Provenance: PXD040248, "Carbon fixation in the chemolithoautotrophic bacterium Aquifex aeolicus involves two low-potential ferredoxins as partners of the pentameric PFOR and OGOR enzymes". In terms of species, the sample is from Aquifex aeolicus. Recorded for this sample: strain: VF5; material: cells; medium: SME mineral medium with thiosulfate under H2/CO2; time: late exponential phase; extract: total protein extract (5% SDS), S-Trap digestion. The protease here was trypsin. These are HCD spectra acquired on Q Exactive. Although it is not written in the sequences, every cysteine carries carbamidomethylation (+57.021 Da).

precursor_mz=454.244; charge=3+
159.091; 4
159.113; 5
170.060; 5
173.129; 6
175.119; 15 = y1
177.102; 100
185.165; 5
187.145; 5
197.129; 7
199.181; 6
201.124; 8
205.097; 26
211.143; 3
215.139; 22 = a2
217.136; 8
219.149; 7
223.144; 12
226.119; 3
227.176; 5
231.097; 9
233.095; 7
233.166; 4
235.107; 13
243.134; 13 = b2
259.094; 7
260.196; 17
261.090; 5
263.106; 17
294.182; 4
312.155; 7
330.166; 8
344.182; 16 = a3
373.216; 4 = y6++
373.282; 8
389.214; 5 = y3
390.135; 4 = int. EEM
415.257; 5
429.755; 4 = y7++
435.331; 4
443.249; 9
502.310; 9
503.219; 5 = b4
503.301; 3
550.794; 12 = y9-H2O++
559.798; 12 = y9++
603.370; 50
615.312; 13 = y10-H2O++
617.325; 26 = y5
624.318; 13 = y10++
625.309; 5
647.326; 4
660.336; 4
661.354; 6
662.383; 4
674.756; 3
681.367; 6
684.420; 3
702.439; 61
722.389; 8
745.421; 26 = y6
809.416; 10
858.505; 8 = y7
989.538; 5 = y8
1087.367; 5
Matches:
  LEEMIKDIVDR (99%)
Mods: none
Molecular formula: C58H101N15O20S
Monoisotopic mass: 1359.7068 Da
Backbone bonds with an ion: 8 of 10
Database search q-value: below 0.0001
From protein: Chaperone protein DnaK (dnaK, O67118)
Species: Aquifex aeolicus
Order taken from the database: D7-I8, V9-D10